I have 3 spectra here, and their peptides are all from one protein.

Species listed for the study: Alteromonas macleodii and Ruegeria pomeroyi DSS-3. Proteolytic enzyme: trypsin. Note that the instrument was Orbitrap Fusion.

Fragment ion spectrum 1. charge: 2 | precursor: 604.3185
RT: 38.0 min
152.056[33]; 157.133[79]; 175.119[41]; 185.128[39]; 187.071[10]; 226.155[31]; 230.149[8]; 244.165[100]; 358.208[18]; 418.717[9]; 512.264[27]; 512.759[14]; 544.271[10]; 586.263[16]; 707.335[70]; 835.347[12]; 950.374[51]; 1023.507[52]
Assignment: ALSTKYADNPK
Confidence: confident
Matched peaks: y2 at 244.165; y3 at 358.208; y5 at 544.271; y6 at 707.335; y9 at 1023.507; b2 at 185.128; y2-H2O at 226.155; a2 at 157.133; internal-AD at 187.071; internal-TK at 230.149

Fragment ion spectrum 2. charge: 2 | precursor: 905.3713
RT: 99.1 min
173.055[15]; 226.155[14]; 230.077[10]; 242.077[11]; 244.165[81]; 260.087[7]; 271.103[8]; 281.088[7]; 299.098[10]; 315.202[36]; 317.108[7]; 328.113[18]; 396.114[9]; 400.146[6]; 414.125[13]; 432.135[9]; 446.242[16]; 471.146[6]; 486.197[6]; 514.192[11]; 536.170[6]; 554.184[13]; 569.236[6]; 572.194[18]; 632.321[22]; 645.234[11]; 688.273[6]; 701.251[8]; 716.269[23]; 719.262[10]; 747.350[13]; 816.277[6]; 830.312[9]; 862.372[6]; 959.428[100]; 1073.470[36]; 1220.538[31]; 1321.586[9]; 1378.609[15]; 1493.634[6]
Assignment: GDGSDGTFNPDDWMAPK
Confidence: confident
Matched peaks: y2 at 244.165; y3 at 315.202; y4 at 446.242; y5 at 632.321; y6 at 747.350; y7 at 862.372; y8 at 959.428; y9 at 1073.470; y10 at 1220.538; y11 at 1321.586; y12 at 1378.609; y13 at 1493.634; b2 at 173.055; b3 at 230.077; b4 at 317.108; b5 at 432.135; y2-H2O at 226.155; b4-H2O at 299.098; b5-H2O at 414.125; b6-H2O at 471.146; b7-H2O at 572.194; b8-H2O at 719.262; internal-DGS-H2O at 242.077; internal-DGS at 260.087; internal-PDD at 328.113; internal-PDDW at 514.192; internal-PDDWM at 645.234; internal-PDDWMA at 716.269

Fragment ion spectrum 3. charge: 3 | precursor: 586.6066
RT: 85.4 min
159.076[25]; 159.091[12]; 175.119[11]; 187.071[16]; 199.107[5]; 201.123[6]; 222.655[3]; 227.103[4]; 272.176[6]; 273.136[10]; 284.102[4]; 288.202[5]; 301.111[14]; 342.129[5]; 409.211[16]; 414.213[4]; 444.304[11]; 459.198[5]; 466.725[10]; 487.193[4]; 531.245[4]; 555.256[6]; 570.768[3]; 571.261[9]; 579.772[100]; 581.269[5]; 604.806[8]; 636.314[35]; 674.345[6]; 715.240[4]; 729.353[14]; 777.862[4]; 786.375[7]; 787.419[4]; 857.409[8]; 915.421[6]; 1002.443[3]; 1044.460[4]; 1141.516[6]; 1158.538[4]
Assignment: DANWLPEDEEDRLR
Confidence: confident
Matched peaks: y1 at 175.119; y2 at 288.202; y3 at 444.304; y3++ at 222.655; y6++ at 409.211; y7++ at 466.725; y8++ at 531.245; y9 at 1158.538; y9++ at 579.772; y10++ at 636.314; y11++ at 729.353; y12++ at 786.375; b2 at 187.071; b3 at 301.111; b4 at 487.193; y7-NH3 at 915.421; y8-NH3 at 1044.460; y9-NH3 at 1141.516; y9-H2O++ at 570.768; y9-NH3++ at 571.261; y12-NH3++ at 777.862; a2 at 159.076; a4 at 459.198; internal-PE-CO at 199.107; internal-PE at 227.103; internal-PED at 342.129; internal-NWL at 414.213; internal-PEDEED at 715.240; W immonium at 159.091

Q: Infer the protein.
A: 3-oxoacyl-[acyl-carrier-protein] synthase 2 (fabF, Q5LR60, Ruegeria pomeroyi).

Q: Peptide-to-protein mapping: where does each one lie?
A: GDGSDGTFNPDDWMAPK (57-73), DANWLPEDEEDRLR (95-108), ALSTKYADNPK (216-226).

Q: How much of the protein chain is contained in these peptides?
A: 42 of 421 residues (10%).